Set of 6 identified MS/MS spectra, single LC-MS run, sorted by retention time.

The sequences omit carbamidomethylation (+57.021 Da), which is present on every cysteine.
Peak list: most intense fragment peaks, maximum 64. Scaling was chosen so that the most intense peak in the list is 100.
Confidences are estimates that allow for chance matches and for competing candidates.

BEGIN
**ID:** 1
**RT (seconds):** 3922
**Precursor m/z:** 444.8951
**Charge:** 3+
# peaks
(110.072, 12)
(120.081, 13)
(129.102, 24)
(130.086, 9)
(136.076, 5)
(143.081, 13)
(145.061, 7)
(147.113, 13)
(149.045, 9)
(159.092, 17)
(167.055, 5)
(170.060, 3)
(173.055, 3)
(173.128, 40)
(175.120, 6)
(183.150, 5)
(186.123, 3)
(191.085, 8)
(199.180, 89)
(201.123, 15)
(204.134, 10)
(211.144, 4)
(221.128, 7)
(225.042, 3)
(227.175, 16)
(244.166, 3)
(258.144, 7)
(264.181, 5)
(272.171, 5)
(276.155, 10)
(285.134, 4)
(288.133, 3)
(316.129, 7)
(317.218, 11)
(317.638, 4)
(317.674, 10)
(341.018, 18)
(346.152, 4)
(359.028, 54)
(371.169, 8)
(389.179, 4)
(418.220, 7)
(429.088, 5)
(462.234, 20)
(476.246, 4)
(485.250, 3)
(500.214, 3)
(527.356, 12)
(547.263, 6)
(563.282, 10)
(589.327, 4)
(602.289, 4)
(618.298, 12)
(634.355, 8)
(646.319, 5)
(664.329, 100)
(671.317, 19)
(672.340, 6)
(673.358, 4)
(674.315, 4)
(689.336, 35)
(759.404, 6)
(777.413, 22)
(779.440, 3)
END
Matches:
* DGPFHHDPILGK - good
Mods: none | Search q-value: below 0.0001 | Taxon: Mus musculus | Neutral mass: 1331.663 Da
Labelled peaks: 110.072 Imm-H, 120.081 Imm-F, 129.102 y1-H2O, 130.086 y1-NH3, 145.061 a2, 147.113 y1, 173.055 b2, 186.123 y2-H2O, 204.134 y2, 264.181 y5^2, 317.218 y3, 346.152 b6^2, 527.356 y5, 779.440 y7
Apparently also in the isolation window: LITTWEK (2+), giving 227.175 b2, 276.155 y2, 462.234 y3, 563.282 y4, 664.329 y5, 777.413 y6

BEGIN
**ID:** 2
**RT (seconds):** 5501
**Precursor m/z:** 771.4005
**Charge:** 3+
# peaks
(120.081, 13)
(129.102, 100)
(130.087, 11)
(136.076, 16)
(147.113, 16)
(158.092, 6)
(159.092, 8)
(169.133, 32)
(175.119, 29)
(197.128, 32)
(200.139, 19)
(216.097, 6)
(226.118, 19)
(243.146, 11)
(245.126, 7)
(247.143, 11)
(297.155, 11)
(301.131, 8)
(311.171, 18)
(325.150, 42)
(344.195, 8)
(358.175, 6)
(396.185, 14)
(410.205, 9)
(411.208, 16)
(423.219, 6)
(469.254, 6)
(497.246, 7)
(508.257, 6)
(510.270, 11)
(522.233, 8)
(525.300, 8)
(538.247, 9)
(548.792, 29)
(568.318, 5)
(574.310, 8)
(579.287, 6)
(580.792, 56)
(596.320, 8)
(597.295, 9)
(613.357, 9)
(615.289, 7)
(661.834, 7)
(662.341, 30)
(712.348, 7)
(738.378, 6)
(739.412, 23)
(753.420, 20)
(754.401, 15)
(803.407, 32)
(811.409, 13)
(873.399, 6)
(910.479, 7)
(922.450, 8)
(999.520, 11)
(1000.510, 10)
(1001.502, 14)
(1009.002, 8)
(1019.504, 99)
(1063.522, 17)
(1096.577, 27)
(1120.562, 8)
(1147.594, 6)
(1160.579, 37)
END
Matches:
* VPVNWSQVNKPPYPALGGNM(ox)K - firm
Mods: oxidation on M20 | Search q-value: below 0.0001 | Taxon: Mus musculus | Neutral mass: 2311.180 Da
Labelled peaks: 129.102 y1-H2O, 130.087 y1-NH3, 136.076 Imm-Y, 147.113 y1, 159.092 Imm-W, 169.133 a2, 197.128 b2, 311.171 PVN internal, 344.195 y3-CH4SO, 358.175 PPY internal, 510.270 PALGGN internal, 522.233 y5, 548.792 y11-CH4SO^2, 579.287 b5-NH3, 580.792 y11^2, 596.320 b5, 738.378 y20^3, 739.412 y8-CH4SO, 803.407 y8, 811.409 b7, 910.479 b8, 999.520 y10-CH4SO, 1009.002 y18^2, 1063.522 y10, 1096.577 y11-CH4SO, 1160.579 y11

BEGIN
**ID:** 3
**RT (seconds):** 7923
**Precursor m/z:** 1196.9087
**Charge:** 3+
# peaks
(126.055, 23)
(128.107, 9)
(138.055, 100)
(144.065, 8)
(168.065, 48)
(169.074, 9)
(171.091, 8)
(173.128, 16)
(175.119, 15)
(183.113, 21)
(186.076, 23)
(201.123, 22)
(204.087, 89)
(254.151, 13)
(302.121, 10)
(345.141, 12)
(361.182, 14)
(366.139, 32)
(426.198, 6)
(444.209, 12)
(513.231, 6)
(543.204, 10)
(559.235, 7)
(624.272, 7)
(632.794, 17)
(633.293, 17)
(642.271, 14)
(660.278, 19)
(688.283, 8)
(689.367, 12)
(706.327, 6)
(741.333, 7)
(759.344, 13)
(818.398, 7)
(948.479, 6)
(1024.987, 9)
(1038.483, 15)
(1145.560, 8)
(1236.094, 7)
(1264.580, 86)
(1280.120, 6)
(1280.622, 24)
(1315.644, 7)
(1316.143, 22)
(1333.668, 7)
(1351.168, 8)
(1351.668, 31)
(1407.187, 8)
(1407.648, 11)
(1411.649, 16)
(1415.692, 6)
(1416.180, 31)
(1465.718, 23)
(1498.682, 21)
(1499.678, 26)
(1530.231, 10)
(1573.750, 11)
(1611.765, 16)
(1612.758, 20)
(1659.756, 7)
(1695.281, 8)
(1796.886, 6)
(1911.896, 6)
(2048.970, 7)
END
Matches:
* VTAGDSEVEAAAQAAGIHDAILSFPEGYETQVGER - good
Mods: none | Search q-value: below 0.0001 | Taxon: Mus musculus | Neutral mass: 3587.704 Da
Labelled peaks: 173.128 a2, 175.119 y1, 183.113 b2-H2O, 201.123 b2, 254.151 b3-H2O, 345.141 TAGD internal, 361.182 y3, 426.198 b5-H2O, 444.209 b5, 513.231 b6-H2O, 632.794 y11^2, 633.293 y11^2 13C, 642.271 b7-H2O, 660.278 b7, 706.327 y12^2, 741.333 b8-H2O, 759.344 b8, 818.398 y7, 1038.483 y9, 1236.094 y23-NH3^2, 1264.580 y11, 1280.120 y24^2, 1315.644 y25^2, 1351.168 y26^2, 1411.649 y12, 1415.692 y27^2, 1498.682 y13, 1499.678 y13 13C, 1611.765 y14, 1612.758 y14 13C

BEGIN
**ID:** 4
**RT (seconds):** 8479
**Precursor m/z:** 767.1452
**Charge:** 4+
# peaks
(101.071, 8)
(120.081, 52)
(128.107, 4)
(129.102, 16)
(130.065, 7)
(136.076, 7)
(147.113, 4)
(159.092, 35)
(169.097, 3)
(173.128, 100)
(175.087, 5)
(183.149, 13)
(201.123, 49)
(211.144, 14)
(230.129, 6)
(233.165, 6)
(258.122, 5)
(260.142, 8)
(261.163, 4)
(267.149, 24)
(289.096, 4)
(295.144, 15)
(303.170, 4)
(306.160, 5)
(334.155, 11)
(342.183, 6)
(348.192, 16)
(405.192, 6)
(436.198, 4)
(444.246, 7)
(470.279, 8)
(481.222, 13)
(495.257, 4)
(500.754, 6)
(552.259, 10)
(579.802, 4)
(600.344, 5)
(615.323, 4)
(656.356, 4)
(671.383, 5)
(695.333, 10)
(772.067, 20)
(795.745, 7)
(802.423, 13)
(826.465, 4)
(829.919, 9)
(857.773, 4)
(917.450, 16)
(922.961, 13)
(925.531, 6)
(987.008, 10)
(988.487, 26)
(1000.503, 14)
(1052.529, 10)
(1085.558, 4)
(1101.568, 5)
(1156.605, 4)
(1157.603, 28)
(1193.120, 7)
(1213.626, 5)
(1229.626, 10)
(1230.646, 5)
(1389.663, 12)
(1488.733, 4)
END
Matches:
* TVFFWAPIMKWGLVCAGLADMARPAEK - firm
Mods: only the fixed ones | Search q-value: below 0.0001 | Taxon: Mus musculus | Neutral mass: 3064.552 Da
Labelled peaks: 120.081 Imm-F, 129.102 y1-H2O, 147.113 y1, 159.092 Imm-W, 169.097 AP internal, 173.128 a2, 183.149 PI-CO internal, 201.123 b2, 211.144 PI internal, 230.129 WA-CO internal, 258.122 WA internal, 260.142 MK internal, 267.149 FF-CO internal, 289.096 CAG internal, 295.144 FF internal, 306.160 FW-CO internal, 334.155 FW internal, 342.183 PIM internal, 348.192 b3, 405.192 FWA internal, 444.246 y4, 470.279 PIMK internal, 481.222 FFW internal, 495.257 b4, 552.259 FFWA internal, 579.802 y11^2, 600.344 y5, 615.323 y12^2, 656.356 PIMKW internal, 671.383 y6, 695.333 y13^2, 772.067 y21^3, 795.745 y22^3, 802.423 y7, 829.919 y16^2, 857.773 y23^3, 917.450 y8, 922.961 y17^2, 987.008 y18^2, 988.487 y9, 1052.529 y19^2, 1101.568 y10, 1157.603 y21^2, 1193.120 y22^2, 1229.626 y12, 1389.663 y13, 1488.733 y14

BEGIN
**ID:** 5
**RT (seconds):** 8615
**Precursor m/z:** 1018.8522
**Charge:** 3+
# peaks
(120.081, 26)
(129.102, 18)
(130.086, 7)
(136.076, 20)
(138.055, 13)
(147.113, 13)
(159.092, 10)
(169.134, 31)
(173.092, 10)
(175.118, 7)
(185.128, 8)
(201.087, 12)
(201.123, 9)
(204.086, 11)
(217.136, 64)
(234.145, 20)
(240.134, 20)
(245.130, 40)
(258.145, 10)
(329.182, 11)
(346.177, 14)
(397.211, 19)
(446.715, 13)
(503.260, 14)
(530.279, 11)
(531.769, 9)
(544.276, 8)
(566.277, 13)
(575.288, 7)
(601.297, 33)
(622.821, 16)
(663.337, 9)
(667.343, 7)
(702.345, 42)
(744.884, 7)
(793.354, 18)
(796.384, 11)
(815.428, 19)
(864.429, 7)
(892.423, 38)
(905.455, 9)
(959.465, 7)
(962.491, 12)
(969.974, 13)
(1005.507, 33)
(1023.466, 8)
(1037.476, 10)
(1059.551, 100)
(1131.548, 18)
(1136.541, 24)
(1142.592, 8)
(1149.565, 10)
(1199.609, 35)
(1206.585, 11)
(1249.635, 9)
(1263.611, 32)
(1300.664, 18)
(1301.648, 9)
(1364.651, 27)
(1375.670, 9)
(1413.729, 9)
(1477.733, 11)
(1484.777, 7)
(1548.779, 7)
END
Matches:
* IMPFTSSCLVIGSLALTGM(ox)PFLTGFYSK - firm
Mods: oxidation on M19 | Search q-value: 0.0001 | Neutral mass: 3053.535 Da
Labelled peaks: 120.081 Imm-F, 129.102 y1-H2O, 130.086 y1-NH3, 136.076 Imm-Y, 147.113 y1, 185.128 LA internal, 201.123 SL internal, 217.136 a2, 234.145 y2, 240.134 IGS-H2O internal, 245.130 b2, 258.145 IGS internal, 329.182 GSLA internal, 346.177 PFT internal, 397.211 y3, 530.279 y9^2, 544.276 y4, 601.297 y5, 702.345 y6, 815.428 y7, 962.491 y8, 1037.476 b9, 1059.551 y9, 1136.541 b10, 1142.592 y10-CH4SO, 1199.609 y11-CH4SO, 1206.585 y10, 1249.635 b11, 1263.611 y11, 1300.664 y12-CH4SO, 1364.651 y12, 1375.670 b13-H2O, 1477.733 y13, 1484.777 y14-CH4SO, 1548.779 y14

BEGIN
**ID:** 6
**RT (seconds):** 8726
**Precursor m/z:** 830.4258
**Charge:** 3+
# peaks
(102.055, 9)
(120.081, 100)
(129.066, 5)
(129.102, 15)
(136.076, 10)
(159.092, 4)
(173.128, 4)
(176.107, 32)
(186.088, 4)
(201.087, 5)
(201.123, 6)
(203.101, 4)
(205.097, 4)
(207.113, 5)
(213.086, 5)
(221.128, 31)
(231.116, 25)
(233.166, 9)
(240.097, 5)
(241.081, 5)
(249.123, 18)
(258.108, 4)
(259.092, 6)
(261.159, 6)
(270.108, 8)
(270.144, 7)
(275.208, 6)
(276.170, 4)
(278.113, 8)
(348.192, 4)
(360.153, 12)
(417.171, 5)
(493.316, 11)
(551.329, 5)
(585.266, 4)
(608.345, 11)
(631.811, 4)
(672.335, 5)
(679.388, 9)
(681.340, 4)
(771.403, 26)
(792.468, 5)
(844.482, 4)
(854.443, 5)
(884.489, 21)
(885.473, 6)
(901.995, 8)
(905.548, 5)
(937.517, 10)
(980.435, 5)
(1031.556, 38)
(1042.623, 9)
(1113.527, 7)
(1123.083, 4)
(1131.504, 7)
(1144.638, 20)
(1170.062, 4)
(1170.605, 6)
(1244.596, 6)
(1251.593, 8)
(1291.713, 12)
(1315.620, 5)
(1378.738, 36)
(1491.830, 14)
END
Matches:
* FTEEGFSSLISFIFIYDAFKK - firm
Mods: none | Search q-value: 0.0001 | Taxon: Mus musculus | Neutral mass: 2488.256 Da
Labelled peaks: 102.055 Imm-E, 120.081 Imm-F, 129.102 y1-H2O, 136.076 Imm-Y, 173.128 SL-CO internal, 201.123 SL internal, 205.097 GF internal, 221.128 a2, 231.116 b2-H2O, 233.166 FI-CO internal, 241.081 EE-H2O internal, 249.123 b2, 259.092 EE internal, 261.159 FI internal, 275.208 y2, 276.170 FK internal, 348.192 ISF internal, 360.153 b3-H2O, 493.316 y4, 608.345 y5, 771.403 y6, 884.489 y7, 980.435 b9-H2O, 1031.556 y8, 1144.638 y9, 1291.713 y10, 1378.738 y11, 1491.830 y12

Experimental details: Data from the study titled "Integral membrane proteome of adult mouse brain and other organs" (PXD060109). The sample derives from Mus musculus. Recorded for this sample: genotype: wild type; material: kidney; extract: integral membrane fraction (carbonate-extracted); time: adult. Proteolysis: trypsin.